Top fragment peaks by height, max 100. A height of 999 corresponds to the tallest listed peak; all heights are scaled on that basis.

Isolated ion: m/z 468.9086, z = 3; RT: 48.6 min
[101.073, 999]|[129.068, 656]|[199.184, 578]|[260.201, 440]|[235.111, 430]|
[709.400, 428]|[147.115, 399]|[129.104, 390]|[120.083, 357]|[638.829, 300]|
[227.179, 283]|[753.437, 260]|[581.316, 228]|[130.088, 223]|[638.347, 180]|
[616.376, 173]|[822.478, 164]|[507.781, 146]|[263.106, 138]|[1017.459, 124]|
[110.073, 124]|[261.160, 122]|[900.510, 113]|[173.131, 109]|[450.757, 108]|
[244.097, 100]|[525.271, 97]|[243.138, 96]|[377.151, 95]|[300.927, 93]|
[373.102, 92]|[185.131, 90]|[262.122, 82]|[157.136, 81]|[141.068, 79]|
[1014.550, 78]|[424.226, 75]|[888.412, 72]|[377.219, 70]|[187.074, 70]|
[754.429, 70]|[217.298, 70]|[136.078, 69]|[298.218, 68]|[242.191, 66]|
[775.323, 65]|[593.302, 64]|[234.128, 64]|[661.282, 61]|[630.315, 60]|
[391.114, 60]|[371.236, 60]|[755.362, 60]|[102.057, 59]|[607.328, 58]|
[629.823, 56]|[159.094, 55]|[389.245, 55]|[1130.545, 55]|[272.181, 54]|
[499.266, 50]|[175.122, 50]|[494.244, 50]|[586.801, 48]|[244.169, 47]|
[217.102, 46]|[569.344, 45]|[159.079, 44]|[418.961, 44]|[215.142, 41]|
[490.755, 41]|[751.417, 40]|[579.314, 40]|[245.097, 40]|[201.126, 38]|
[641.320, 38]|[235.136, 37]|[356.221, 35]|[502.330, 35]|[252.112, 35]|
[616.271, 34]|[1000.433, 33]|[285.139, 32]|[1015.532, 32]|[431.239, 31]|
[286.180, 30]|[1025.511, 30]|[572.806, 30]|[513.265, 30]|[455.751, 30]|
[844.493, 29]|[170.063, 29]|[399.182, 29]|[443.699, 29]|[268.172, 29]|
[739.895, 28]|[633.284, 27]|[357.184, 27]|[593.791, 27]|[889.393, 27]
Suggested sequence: GADFNFHNIELK
Posterior probability: 99%
Chemical formula: C64H93N17O19
Theoretical neutral mass: 1403.6834 Da
Mass error: +14.6 ppm
Intensity explained: 60%
Order not shown by the fragments: G1-A2
Marked peaks: 101.07 [a2] | 102.06 [imm E] | 110.07 [imm H] | 120.08 [imm F] | 129.07 [b2] | 129.10 [y1-18] | 130.09 [y1-17] | 147.12 [y1] | 159.08 [int(AD-28)] | 187.07 [int(AD)] | 215.14 [int(IE-28)] | 234.13 [int(FN-28)] | 235.11 [int(DF-28)] | 242.19 [y2-18] | 243.14 [int(IE)] | 244.10 [b3] | 252.11 [int(HN)] | 260.20 [y2] | 262.12 [int(FN)] | 263.11 [int(DF)] | 285.14 [int(FH)] | 356.22 [int(IEL)] | 357.18 [int(NIE)] | 371.24 [y3-18] | 377.15 [int(DFN)] | 377.22 [y6^2] | 389.25 [y3] | 399.18 [int(NFH)] | 450.76 [y7^2] | 494.24 [int(HNIE)] | 499.27 [y8-17^2] | 502.33 [y4] | 507.78 [y8^2] | 572.81 [y9-17^2] | 581.32 [y9^2] | 616.38 [y5] | 629.82 [y10-18^2] | 630.32 [y10-17^2] | 638.83 [y10^2] | 753.44 [y6] | 900.51 [y7] | 1014.55 [y8]

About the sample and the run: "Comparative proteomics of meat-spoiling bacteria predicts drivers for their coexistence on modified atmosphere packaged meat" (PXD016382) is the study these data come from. Sample details: material: bacterial cells; medium: meat simulation medium; time: exponential growth phase. The enzyme used for digestion was trypsin. MS instrument: Q Exactive HF-X | fragmentation: HCD.